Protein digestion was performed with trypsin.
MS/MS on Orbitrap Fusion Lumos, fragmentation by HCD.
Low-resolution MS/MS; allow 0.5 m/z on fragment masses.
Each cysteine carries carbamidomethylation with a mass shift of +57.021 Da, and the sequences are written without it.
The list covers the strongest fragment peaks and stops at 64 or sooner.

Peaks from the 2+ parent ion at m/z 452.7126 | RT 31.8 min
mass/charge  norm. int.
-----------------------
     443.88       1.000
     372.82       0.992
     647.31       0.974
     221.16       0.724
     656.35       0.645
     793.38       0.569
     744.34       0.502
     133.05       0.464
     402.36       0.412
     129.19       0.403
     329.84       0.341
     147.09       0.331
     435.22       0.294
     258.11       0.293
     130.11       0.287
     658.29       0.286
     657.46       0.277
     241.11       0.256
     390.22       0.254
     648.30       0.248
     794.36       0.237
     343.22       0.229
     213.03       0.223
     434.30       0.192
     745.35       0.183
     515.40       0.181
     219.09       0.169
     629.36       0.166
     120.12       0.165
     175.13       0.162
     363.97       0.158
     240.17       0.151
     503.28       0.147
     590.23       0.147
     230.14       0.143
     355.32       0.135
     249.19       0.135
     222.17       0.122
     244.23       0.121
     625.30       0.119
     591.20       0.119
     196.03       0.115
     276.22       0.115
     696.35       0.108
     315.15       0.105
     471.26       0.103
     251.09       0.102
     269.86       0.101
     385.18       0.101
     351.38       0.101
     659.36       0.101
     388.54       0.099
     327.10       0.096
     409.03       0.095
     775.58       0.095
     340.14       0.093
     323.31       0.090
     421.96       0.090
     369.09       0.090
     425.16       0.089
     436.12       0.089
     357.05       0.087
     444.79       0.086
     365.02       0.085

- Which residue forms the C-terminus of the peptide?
  K = lysine.

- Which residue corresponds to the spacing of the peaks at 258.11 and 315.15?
  Gap of 57.04 observed, consistent with residue mass 57.02 for glycine (G).

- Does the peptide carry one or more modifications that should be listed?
  No modifications to list.

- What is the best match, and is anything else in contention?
  CPGSINEK
Probability correct: 0.99

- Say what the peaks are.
  443.88: parent-H2O++
372.82: y7++
647.31: y6
744.34: y7
133.05: a1
129.19: y1-H2O
147.09: y1
258.11: b2
390.22: y3
648.30: y6 iso1
745.35: y7 iso1
629.36: b6 or y6-H2O
240.17: b2-H2O
503.28: y4
590.23: y5
230.14: a2
276.22: y2
315.15: b3

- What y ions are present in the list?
  y1, y2, y3, y4, y5, y6 and y7.

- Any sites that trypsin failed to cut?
  No, none.

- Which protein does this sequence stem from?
  SPARC-related modular calcium-binding protein 2 (Smoc2, Q8CD91), residues 153 to 160.

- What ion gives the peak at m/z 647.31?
  For m/z 647.31, the assignment is y6: the last 6 residues (GSINEK), charge 1+.